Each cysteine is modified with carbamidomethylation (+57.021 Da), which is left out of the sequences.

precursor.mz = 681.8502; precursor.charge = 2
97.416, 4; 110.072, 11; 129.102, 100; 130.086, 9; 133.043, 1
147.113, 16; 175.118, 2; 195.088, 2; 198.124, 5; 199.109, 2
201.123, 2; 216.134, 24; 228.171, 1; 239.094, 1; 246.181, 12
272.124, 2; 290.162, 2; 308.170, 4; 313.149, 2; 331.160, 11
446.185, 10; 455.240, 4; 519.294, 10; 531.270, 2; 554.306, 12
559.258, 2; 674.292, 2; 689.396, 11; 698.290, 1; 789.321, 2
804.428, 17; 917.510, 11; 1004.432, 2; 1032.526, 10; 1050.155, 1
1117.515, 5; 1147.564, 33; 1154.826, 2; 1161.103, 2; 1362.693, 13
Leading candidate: SKDDIDGLCIVK
Confidence in the match: 99%
Modifications: only the fixed ones
Chemical formula: C57H99N15O21S
Calculated monoisotopic mass: 1361.6861 Da
Intensity explained: 85%
Taxon: Nitrososphaera viennensis
Measured neutral mass: 1361.686 Da
Order not fixed by the main ion series: S1-K2, G7-L8
Peak identities: 129.102 = y(1)-H2O, 130.086 = y(1)-NH3, 133.043 = imm. C(cam), 147.113 = y(1), 198.124 = b(2)-H2O, 199.109 = b(2)-NH3, 216.134 = b(2), 228.171 = y(2)-H2O, 246.181 = y(2), 313.149 = b(3)-H2O, 331.160 = b(3), 446.185 = b(4), 519.294 = y(4), 559.258 = b(10)++, 674.292 = b(6), 689.396 = y(6), 804.428 = y(7), 917.510 = y(8), 1004.432 = b(9), 1032.526 = y(9), 1117.515 = b(10), 1147.564 = y(10), 1362.693 = p

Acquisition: Source organism: Nitrososphaera viennensis EN76. Recorded for this sample: strain: EN76; material: cells; treatment: copper limitation (TETA chelator); time: 13 days; extract: TRIzol protein extract. Protein digestion was performed with trypsin. Spectra were acquired on Q Exactive Plus. Fragment m/z values are singly charged equivalents where a charge could be assigned, and as recorded otherwise.